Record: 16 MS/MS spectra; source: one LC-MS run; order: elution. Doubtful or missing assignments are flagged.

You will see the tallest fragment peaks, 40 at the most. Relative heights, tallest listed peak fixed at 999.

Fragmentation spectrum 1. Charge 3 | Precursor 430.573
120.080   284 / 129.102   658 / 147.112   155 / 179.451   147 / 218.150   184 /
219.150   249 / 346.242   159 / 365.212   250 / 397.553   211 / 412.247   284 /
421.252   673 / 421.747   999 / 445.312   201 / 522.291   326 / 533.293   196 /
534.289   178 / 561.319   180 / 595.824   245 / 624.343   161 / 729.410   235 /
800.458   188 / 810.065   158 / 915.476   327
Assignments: y(1) +K (147.112), y(4) +EKE (533.293), y(6) +PV (729.410), y(6)++ (365.212), y(7) +A (800.458), y(8) +D (915.476), y(9)++ +K (522.291), y(10)++ +F (595.824), y(10)+++ (397.553), y(1)-H2O (129.102), a(2) (219.150), Imm-F (120.080)
Best hit: VFKDAPVEKEK
Conf.: almost certain
Backbone bonds with an ion: 7 of 10
Source protein: Nitroreductase family protein (CPZ25_002615, A0A4P9C4L3)
Order not shown by the fragments: P6-V7, E8-E10

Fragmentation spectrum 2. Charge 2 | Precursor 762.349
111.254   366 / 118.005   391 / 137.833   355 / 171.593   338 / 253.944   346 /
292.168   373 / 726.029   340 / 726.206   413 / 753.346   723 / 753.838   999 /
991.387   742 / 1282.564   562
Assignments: y(8) (991.387), y(10) +YK (1282.564), p-H2O++ (753.346), p-NH3++ (753.838)
Best hit: QIYKGQDEEERE
Conf.: about even

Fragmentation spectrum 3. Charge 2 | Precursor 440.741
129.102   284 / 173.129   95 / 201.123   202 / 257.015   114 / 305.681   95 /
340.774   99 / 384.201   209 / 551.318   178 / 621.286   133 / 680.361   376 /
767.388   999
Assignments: y(4) (551.318), y(5) +E (680.361), y(6) +S (767.388), y(6)++ (384.201), b(2) +LS (201.123), y(1)-H2O (129.102), a(2) (173.129)
Best hit: LSEEKFK
Conf.: more likely than not

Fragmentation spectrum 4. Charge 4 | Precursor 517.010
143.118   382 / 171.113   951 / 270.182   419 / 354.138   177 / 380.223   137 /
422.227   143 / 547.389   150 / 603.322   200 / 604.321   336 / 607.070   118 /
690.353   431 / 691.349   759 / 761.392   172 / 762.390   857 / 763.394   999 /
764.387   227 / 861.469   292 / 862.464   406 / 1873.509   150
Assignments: no assignments
Best hit: none found

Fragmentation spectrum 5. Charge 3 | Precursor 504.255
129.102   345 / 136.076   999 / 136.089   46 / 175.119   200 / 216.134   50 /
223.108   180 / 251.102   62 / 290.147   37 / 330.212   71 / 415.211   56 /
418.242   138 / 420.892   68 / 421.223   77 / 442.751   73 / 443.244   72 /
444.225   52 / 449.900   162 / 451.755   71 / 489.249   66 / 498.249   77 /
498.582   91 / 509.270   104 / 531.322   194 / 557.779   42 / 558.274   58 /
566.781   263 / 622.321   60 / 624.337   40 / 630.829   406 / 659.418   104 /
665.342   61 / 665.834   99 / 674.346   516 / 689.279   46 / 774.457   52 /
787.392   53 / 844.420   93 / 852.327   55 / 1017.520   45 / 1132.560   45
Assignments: no assignments
Best hit: unassigned

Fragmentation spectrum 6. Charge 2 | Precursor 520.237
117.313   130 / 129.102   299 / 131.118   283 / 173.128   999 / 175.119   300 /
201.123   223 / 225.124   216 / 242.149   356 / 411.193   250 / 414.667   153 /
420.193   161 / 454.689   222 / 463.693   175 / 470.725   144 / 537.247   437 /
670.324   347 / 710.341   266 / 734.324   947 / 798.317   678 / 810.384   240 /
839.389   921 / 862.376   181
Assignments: y(1) +R (175.119), y(5) (537.247), y(7) +NM(+15.99) (798.317), y(8)++ +Q (463.693), b(2) +IQ (242.149), y(7)-CH4SO (734.324), y(8)-CH4SO (862.376), y(8)-H2O++ (454.689), b(2)-NH3 (225.124)
Best hit: IQNM(+15.99)GGTM(+15.99)R
Conf.: highly likely
Backbone bonds with an ion: 4 of 8
Source protein: CTP synthase (pyrG, A0A4P9CAG8)
Order not shown by the fragments: N3-M4, G5-M8

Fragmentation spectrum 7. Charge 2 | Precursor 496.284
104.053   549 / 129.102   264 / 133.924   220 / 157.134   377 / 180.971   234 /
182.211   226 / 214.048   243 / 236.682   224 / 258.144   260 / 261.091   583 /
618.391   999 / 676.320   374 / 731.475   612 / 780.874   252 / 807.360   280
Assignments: y(5) (618.391), y(6) +I (731.475), b(2) +ME (261.091), Imm-M (104.053)
Best hit: MEITITKR
Conf.: more likely than not

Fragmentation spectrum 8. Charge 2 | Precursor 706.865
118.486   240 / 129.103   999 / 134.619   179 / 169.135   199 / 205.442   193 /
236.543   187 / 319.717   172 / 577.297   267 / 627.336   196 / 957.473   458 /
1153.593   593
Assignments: y(8) (957.473), y(10) +PV (1153.593), y(10)++ (577.297), y(1)-H2O (129.103)
Best hit: MKPVYYENGALK
Conf.: about even

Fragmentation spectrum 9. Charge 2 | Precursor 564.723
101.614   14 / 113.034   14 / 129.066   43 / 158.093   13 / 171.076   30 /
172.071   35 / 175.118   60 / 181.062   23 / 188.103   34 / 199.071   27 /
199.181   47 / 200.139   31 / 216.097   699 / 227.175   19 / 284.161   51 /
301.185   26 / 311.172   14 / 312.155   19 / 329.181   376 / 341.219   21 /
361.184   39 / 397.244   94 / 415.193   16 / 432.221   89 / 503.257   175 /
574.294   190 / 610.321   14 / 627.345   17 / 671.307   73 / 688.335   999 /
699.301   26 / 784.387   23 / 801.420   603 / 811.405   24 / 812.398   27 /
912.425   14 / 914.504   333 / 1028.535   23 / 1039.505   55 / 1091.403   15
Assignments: no assignments
Best hit: none found
A peptide near this m/z would explain some peaks: TNLINAAAGER (2+, m/z 565.30): y(1) (175.118), b(2) (216.097), b(3) (329.181), y(3) (361.184), y(4) (432.221), y(5) (503.257), y(6) (574.294), b(6) (627.345), y(7) (688.335), y(8) (801.420), y(9) (914.504)

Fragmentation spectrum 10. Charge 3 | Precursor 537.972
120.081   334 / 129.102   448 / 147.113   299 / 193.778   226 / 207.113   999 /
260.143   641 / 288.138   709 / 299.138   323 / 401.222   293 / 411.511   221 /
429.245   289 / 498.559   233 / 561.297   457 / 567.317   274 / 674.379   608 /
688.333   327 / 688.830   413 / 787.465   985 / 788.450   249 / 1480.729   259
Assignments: no assignments
Best hit: no confident match

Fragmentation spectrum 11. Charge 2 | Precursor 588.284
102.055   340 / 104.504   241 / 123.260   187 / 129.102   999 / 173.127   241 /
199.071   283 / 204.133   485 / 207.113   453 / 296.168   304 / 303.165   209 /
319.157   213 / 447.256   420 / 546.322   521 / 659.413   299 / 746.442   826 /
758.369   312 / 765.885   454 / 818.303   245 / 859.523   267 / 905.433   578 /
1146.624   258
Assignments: no assignments
Best hit: unassigned

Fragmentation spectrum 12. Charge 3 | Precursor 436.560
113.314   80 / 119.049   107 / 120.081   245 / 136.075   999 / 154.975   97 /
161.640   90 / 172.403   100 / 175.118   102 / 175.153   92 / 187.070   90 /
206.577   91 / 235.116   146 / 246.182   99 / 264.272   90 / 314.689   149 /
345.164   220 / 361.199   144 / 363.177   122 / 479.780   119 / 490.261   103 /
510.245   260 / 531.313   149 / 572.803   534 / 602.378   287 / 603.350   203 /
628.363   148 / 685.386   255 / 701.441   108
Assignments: y(1) +R (175.118), y(2) +W (361.199), y(4) +KI (602.378), y(5) +V (701.441), y(7)++ +EQ (479.780), y(9)++ +GE (572.803), int. GE (187.070), Imm-Y (136.075)
Best hit: YGEEQVKIWR
Conf.: highly likely
Backbone bonds with an ion: 6 of 9
Source protein: 2,3-bisphosphoglycerate-dependent phosphoglycerate mutase (gpmA, A0A4P9CF67)
Order not shown by the fragments: G2-E3, E4-Q5, K7-I8

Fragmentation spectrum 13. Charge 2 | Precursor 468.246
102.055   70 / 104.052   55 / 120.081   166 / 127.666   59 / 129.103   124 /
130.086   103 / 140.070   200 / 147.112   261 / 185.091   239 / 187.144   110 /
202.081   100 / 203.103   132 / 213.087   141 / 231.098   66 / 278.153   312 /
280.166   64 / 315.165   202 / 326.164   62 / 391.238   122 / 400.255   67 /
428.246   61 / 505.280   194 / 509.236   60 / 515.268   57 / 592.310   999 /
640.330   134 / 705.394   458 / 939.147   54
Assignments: y(1) +K (147.112), y(2) +M (278.153), y(5) +KAD (592.310), y(6) +L (705.394), b(2) +(+42.01)-ST (231.098), y(1)-H2O (129.103), y(1)-NH3 (130.086), b(2)-H2O (213.087), b(6)-H2O (640.330), a(1) (102.055), a(2) (203.103), int. KAD (315.165), int. LKAD (428.246), Imm-M (104.052)
Best hit: (+42.01)-STLKADMK
Conf.: more likely than not

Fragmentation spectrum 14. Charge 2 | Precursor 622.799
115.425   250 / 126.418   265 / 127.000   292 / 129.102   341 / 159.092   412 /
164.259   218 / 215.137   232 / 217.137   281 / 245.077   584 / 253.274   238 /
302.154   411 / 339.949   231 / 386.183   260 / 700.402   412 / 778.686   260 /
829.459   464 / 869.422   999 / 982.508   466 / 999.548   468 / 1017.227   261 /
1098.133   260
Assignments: b(3) +NDR (386.183), b(7) (869.422), b(8) +L (982.508), y(2)-H2O (245.077), Imm-W (159.092)
Best hit: NDRIPSWLED
Conf.: more likely than not

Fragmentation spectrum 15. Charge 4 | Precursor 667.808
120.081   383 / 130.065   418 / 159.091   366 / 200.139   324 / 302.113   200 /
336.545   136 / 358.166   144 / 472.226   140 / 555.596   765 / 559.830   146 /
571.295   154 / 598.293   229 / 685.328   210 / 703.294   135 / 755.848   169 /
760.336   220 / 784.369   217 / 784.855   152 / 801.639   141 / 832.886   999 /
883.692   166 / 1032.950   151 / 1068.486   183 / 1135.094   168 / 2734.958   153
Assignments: y(10)++ (598.293), y(13)++ +DAE (755.848), y(14)++ +G (784.369), y(15)++ +P (832.886), y(15)+++ (555.596), b(4)-NH3 (472.226), b(5)-NH3 (571.295), b(6)-H2O (685.328), a(2) (200.139), int. DW (302.113), Imm-F (120.081), Imm-W (159.091)
Best hit: QVFNVDWDPGDAEKGGYDHFMLK
Conf.: about even

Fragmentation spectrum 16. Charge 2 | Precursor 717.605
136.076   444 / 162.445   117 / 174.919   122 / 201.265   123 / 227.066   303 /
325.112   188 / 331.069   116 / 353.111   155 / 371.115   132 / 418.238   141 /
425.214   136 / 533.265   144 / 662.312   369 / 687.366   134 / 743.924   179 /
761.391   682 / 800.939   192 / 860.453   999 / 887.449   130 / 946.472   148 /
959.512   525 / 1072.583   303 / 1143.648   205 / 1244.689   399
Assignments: no assignments
Best hit: none found
A peptide near this m/z would explain some peaks: EDGSYNIETALVVVEDDRK (3+, m/z 718.02): y(3) (418.238), y(4) (533.265), y(5) (662.312), y(7) (860.453), y(8) (959.512), y(11) (1244.689)

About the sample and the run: The material is from Eubacterium maltosivorans. Cell pellets were sonicated, reduced (DTT), denatured (urea), alkylated (acrylamide), cleaned up by PAC on speedbeads, trypsin-digested overnight; peptides analysed by nanoLC-MS/MS on an Orbitrap Exploris 480. Sample details: material: cells; medium: basal medium with 2.5 g/L peptone and 2.5 g/L yeast extract; time: late exponential phase. The protein sample was treated with trypsin for digestion. MS instrument: Orbitrap Exploris 480 | fragmentation: HCD.